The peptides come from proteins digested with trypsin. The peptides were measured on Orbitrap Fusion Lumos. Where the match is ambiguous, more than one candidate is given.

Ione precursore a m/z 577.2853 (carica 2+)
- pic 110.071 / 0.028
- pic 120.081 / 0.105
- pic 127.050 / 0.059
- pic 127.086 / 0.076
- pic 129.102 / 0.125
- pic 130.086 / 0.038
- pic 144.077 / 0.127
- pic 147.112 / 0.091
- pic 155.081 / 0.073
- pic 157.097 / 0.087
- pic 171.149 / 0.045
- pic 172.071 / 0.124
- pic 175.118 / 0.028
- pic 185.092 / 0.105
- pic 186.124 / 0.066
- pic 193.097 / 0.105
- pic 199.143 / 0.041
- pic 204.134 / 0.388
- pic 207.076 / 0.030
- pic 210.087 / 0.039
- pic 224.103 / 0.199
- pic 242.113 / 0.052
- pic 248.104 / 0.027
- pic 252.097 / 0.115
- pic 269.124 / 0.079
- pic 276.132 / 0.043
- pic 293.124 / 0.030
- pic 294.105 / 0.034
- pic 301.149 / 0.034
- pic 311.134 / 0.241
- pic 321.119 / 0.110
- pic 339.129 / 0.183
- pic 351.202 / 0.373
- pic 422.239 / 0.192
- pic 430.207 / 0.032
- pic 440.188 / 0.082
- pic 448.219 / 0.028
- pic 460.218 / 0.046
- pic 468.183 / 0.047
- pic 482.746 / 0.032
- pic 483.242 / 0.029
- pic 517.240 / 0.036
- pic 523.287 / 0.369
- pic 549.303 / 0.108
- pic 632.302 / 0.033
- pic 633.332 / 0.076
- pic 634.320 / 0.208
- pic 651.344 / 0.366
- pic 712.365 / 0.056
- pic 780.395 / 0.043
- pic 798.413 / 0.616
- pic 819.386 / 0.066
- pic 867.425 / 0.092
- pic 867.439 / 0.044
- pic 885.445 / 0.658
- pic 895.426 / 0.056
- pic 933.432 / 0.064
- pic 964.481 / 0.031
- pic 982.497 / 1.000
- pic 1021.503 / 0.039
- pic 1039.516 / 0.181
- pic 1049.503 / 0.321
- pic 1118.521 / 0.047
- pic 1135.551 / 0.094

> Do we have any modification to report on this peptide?
No reportable modification.

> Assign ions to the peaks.
120.081 [F immonium], 127.086 [int GP-CO], 129.102 [y1-H2O], 130.086 [y1-NH3], 144.077 [a2], 147.112 [y1], 155.081 [int GP], 157.097 [int PS-CO], 172.071 [b2], 185.092 [int PS], 186.124 [y2-H2O], 204.134 [y2], 224.103 [int GPS-H2O], 242.113 [int GPS], 252.097 [b3-NH3], 269.124 [b3], 276.132 [int FQ], 301.149 [int QTA], 339.129 [b4-NH3], 351.202 [y3], 422.239 [y4], 448.219 [int FQTA], 460.218 [int PSFQ], 482.746 [y9-H2O 2+], 483.242 [y9-NH3 2+], 523.287 [y5], 632.302 [int PSFQTA], 633.332 [y6-H2O], 634.320 [y6-NH3], 651.344 [y6], 798.413 [y7], 867.439 [y8-H2O], 885.445 [y8], 964.481 [y9-H2O], 982.497 [y9], 1021.503 [y10-H2O], 1039.516 [y10]

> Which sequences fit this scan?
NGPSFQTAFGK
Certainty: high, 99%
Other contenders: none

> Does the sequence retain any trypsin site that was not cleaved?
Missed cleavages: none.

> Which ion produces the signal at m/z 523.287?
The identity of the m/z 523.287 peak is y5: the last 5 residues (TAFGK), charge 1+.

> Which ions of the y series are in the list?
y1, y2, y3, y4, y5, y6, y7, y8, y9 and y10.